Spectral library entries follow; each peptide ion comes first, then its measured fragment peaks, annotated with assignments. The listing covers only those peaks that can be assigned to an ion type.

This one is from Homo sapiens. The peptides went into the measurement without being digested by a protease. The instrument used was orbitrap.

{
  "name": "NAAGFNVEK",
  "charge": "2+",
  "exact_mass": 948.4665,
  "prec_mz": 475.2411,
  "mz": [72.082, 84.045, 84.081, 102.056, 120.081, 129.103, 130.087, 143.082, 147.113, 158.093, 169.061, 186.088, 257.125, 258.146, 276.159, 319.139, 375.224, 489.266, 693.358, 764.392],
  "i": [402, 104, 149, 105, 213, 266, 98, 90, 131, 999, 95, 625, 109, 121, 106, 89, 95, 168, 653, 745],
  "ion": ["imm. V", "imm. E-18", "imm. K-17", "imm. E", "imm. F", "y1-18", "y1-17", "internal AA", "y1", "a2", "b2-17", "b2", "b3", "y2-18", "y2", "internal GFN", "y3", "y4", "y6", "y7"]
}
How sure: 0.99

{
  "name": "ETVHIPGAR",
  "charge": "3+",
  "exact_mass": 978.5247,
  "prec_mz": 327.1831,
  "mz": [70.066, 72.082, 74.061, 84.045, 86.097, 102.055, 110.072, 158.093, 175.119, 213.087, 223.156, 237.135, 246.157, 251.150, 286.150, 303.178, 383.203, 400.231, 449.215, 467.227, 513.316, 562.298, 650.372],
  "i": [434, 152, 93, 112, 467, 45, 350, 39, 151, 36, 123, 109, 57, 50, 32, 393, 58, 999, 434, 34, 100, 62, 143],
  "ion": ["imm. P", "imm. V", "imm. T", "imm. E-18", "imm. L/I", "a1", "imm. H", "y1-17", "y1", "b2-18", "internal HI-28", "internal VH", "y2", "internal HI", "y3-17", "y3", "y4-17", "y4", "b4-18", "b4", "y5", "b5-18", "y6"]
}
How sure: 0.99

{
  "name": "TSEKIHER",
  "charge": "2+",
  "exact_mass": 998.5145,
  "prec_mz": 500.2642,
  "mz": [110.072, 161.092, 171.077, 175.119, 189.087, 300.120, 304.162, 440.736, 441.220, 541.300, 554.305, 559.311, 682.400, 811.442, 898.478, 999.525],
  "i": [51, 23, 14, 61, 20, 21, 20, 13, 110, 13, 129, 21, 129, 122, 129, 999],
  "ion": ["imm. H", "a2", "b2-18", "y1", "b2", "b3-18", "y2", "y7-18^2+", "y3", "b5-18", "y4", "b5", "y5", "y6", "y7", "prec"]
}
How sure: 0.99